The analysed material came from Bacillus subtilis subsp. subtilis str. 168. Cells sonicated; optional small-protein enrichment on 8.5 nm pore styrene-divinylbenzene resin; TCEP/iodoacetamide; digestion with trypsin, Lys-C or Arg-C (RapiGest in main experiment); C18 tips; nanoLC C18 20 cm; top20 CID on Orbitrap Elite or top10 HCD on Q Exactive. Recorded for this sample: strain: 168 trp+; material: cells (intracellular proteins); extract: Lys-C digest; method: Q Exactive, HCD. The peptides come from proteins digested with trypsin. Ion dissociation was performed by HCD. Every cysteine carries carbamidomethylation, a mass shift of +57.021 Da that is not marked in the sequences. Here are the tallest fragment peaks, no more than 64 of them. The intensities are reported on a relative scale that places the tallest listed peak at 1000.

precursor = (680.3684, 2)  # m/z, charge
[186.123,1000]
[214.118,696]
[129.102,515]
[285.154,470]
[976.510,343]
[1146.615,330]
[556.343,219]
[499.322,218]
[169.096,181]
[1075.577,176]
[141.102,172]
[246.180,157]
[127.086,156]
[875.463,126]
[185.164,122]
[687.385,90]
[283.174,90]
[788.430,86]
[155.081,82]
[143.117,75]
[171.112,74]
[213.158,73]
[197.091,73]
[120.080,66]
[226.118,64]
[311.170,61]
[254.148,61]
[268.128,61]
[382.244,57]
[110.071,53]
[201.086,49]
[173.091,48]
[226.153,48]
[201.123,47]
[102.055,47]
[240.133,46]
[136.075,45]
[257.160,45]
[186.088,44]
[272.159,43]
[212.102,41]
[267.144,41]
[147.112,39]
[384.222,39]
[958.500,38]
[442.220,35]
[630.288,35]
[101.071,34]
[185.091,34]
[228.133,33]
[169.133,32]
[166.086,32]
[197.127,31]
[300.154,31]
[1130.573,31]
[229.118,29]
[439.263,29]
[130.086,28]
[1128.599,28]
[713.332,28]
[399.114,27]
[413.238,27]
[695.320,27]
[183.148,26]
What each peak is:
| m/z | ion |
|---|---|
| 246.180 | y2 |
| 499.322 | y5 |
| 556.343 | y6 |
| 687.385 | y7 |
| 788.430 | y8 |
| 875.463 | y9 |
| 976.510 | y10 |
| 1075.577 | y11 |
| 1146.615 | y12 |
| 214.118 | b2 |
| 285.154 | b3 |
| 384.222 | b4 |
| 958.500 | y10-18 |
| 1128.599 | y12-18 |
| 197.091 | b2-17 |
| 267.144 | b3-18 |
| 268.128 | b3-17 |
| 186.123 | a2 |
| 257.160 | a3 |
| 127.086 | internal GP-28 |
| 143.117 | internal VA-28 |
| 155.081 | internal GP |
| 171.112 | internal VA |
| 201.123 | internal VT |
| 212.102 | internal GPG |
| 254.148 | internal PGV |
| 272.159 | internal AVT |
| 311.170 | internal GPGV |
| 382.244 | internal PGVK |
Likeliest peptide: NVAVTSTMGPGVKV, probability 0.99
Mods: none
Formula: C58H102N16O19S
Explained intensity: 69%
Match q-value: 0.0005
Protein: Large ribosomal subunit protein uL1 (rplA, Q06797)
Observed mass: 1358.722 Da
Specificity: one end was not made by the enzyme
Order taken from the database: N1-V2, P10-V12, K13-V14